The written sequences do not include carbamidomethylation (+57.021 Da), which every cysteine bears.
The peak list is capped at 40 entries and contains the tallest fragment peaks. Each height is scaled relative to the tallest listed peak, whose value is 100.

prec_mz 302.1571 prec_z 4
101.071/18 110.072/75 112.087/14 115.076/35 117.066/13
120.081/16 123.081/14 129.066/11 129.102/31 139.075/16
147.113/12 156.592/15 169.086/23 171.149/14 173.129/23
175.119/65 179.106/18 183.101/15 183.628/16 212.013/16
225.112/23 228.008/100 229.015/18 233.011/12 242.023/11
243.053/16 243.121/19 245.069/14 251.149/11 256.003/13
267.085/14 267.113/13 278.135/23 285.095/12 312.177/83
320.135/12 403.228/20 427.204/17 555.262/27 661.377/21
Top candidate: SIHEAIGADHR - 90%
Elemental formula: C50H80N18O17; Calculated mass: 1204.5949 Da; Intensity explained: 39%; Cleavages seen: 4 of 10; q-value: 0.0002; Residues whose order the peaks leave open: S1-I6, G7-A8
Interpreted peaks:
101.071/18(n/a) 110.072/75(immonium H) 112.087/14(immonium R-17) 115.076/35(n/a) 117.066/13(n/a)
120.081/16(n/a) 123.081/14(n/a) 129.066/11(n/a) 129.102/31(n/a) 139.075/16(n/a)
147.113/12(n/a) 156.592/15(y2^2+) 169.086/23(n/a) 171.149/14(n/a) 173.129/23(a2)
175.119/65(y1) 179.106/18(n/a) 183.101/15(n/a) 183.628/16(n/a) 212.013/16(n/a)
225.112/23(b4-18^2+) 228.008/100(n/a) 229.015/18(n/a) 233.011/12(n/a) 242.023/11(n/a)
243.053/16(n/a) 243.121/19(n/a) 245.069/14(n/a) 251.149/11(n/a) 256.003/13(n/a)
267.085/14(n/a) 267.113/13(n/a) 278.135/23(y5^2+) 285.095/12(n/a) 312.177/83(y2)
320.135/12(n/a) 403.228/20(n/a) 427.204/17(y3) 555.262/27(y5) 661.377/21(n/a)

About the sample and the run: Species sampled: Arabidopsis thaliana. Cleavage enzyme: trypsin. Tandem mass spectra were obtained on Q Exactive HF-X by means of HCD fragmentation.